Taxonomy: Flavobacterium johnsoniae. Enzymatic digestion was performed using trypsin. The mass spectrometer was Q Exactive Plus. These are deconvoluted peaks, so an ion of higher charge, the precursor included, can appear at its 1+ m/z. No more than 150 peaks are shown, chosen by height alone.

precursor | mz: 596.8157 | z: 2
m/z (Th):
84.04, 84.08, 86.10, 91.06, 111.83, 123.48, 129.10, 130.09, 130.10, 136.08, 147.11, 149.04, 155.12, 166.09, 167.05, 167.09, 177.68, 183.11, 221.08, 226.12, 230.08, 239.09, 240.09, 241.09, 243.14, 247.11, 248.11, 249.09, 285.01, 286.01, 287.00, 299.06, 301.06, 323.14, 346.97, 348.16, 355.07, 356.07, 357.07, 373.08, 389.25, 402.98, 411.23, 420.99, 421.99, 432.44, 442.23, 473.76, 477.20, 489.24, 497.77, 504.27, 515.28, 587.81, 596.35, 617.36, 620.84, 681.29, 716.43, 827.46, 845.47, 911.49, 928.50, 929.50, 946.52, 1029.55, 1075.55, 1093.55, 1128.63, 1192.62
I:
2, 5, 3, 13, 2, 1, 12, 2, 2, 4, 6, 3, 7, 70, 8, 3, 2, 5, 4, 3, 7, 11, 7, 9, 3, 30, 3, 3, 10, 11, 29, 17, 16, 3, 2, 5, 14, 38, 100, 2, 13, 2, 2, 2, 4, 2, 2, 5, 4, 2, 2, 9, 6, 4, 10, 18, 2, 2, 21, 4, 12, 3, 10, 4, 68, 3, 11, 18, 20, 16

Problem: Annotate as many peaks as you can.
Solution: 946.52 -> y8; 247.11 -> b2; 716.43 -> y6; 1093.55 -> y9; 617.36 -> y5; 1192.62 -> precursor; 389.25 -> y3; 845.47 -> y7; 129.10 -> y1-H2O; 1075.55 -> y9-H2O; 928.50 -> y8-H2O; 504.27 -> y4; 147.11 -> y1; 183.11 -> b2-CH4SO; 473.76 -> y8 2+; 348.16 -> b3; 84.08 -> immonium K-NH3; 587.81 -> precursor-H2O 2+; 929.50 -> y8-H2O iso1; 477.20 -> b4; 827.46 -> y7-H2O; 86.10 -> immonium L/I; 248.11 -> b2 iso1; 442.23 -> internal VLDN; 84.04 -> immonium E-H2O; 130.09 -> y1-NH3

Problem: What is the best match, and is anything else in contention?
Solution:
- VM[+15.9949]TEVLDNKK - secure

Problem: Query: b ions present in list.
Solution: b2, b3 and b4.

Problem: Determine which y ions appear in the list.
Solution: y1, y3, y4, y5, y6, y7, y8 and y9.